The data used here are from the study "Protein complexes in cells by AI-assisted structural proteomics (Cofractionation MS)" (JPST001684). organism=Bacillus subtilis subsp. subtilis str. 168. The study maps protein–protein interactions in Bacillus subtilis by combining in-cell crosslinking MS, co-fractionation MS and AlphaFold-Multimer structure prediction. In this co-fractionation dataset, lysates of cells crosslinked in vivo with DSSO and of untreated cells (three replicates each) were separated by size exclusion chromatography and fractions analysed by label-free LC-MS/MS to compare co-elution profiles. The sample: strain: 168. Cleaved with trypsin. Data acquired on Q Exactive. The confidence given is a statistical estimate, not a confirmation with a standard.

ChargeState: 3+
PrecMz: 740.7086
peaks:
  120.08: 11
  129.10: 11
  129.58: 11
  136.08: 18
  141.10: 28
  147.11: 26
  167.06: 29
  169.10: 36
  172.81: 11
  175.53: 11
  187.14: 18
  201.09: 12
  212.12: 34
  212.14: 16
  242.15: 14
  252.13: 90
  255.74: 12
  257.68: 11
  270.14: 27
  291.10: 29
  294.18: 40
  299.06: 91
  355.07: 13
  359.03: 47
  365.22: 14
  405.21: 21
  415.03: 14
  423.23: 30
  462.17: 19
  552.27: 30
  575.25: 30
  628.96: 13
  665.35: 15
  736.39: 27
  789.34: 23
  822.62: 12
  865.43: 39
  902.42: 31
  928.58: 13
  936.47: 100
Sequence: M(+15.99)E(+14.02)NGIVDLPATLAEALEEFK (confidence 90%)
Precursor error: +0.4 ppm; From protein: Glutamine synthetase (glnA, P12425); Residues: 381-400; Measured neutral mass: 2219.104 Da
Peak annotations:
y1: 147.11
y2: 294.18
y3: 423.23
y3++: 212.12
y4: 552.27
y5: 665.35
y6: 736.39
y7: 865.43
y8: 936.47
b2: 291.10
b4: 462.17
b5: 575.25
b7: 789.34
b8: 902.42
y1-H2O: 129.10
y3-H2O: 405.21
internal PA-CO: 141.10
internal PA: 169.10
internal AE: 201.09
internal PAT-H2O: 252.13
internal PAT: 270.14
immonium F: 120.08